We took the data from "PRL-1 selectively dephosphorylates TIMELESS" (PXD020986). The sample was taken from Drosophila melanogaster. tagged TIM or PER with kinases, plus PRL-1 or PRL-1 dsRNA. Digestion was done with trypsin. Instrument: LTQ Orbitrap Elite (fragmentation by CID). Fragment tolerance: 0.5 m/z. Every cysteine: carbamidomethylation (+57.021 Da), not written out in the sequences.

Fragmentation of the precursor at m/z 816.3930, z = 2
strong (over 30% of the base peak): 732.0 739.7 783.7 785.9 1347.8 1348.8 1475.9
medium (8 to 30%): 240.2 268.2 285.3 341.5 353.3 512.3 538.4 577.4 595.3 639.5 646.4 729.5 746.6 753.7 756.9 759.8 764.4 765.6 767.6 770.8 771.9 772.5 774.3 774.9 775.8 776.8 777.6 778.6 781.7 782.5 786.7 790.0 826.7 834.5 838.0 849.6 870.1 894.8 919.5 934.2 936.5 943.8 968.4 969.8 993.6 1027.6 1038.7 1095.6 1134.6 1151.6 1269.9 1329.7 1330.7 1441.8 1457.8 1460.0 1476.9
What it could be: {"RQPVGTGSAGGSGSGGSGR": "very high"}
Elemental formula: C62H106N26O26
Mass error: -3.5 ppm
Matched intensity: 44%
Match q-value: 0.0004
From protein: LP18708p (nocte, Q9W2U7)
Observed mass: 1630.771 Da
Ions assigned: b(2)-NH3 = 268.2; b(2) = 285.3; b(5) = 538.4; y(7) = 577.4; b(6) = 639.5; y(8)-H2O = 646.4; b(18)++ or y(18)-H2O++ = 729.5; b(8)-H2O = 765.6; b(8) = 783.7; y(11) = 849.6; y(12)-NH3 = 919.5; y(12) = 936.5; y(13) = 993.6; b(12)-NH3 = 1038.7; b(13)-NH3 = 1095.6; y(15)-NH3 = 1134.6; y(15) = 1151.6; y(17)-H2O = 1329.7; y(17)-H2O iso1 = 1330.7; y(17) = 1347.8; y(17) iso1 = 1348.8; b(18) = 1457.8; y(18) = 1475.9; y(18) iso1 = 1476.9